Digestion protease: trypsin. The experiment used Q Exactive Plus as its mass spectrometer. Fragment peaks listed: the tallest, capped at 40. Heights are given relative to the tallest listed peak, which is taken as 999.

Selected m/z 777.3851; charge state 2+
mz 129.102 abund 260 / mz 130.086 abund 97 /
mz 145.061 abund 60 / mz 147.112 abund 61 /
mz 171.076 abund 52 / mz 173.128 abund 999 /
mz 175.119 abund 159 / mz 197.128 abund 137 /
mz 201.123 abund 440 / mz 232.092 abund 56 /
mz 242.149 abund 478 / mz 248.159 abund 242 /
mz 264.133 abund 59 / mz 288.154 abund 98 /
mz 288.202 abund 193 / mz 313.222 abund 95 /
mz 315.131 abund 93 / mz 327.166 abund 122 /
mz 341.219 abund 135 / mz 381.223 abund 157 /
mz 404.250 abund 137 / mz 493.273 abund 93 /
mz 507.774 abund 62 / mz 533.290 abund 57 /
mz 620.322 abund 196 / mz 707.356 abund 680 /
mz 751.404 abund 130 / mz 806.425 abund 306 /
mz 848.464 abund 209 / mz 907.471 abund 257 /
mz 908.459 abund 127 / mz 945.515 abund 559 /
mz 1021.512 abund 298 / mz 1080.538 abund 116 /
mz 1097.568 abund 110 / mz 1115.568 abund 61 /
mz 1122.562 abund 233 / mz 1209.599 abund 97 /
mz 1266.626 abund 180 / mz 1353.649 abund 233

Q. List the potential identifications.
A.
#1 SLSGSTNTVSSEGVTK | 99%

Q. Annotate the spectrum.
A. 129.102: y1-H2O | 130.086: y1-NH3 | 145.061: int(SG) | 147.112: y1 | 173.128: a2 | 201.123: b2 | 232.092: int(SGS) | 248.159: y2 | 288.154: b3 | 327.166: b4-H2O | 404.250: y4 | 533.290: y5 | 620.322: y6 | 707.356: y7 | 806.425: y8 | 907.471: y9 | 1021.512: y10 | 1122.562: y11 | 1209.599: y12 | 1266.626: y13 | 1353.649: y14

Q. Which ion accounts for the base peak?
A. Peak at m/z 173.128, assigned a2: the first 2 residues (SL), charge 1+, minus CO.

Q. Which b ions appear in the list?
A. b2 and b3.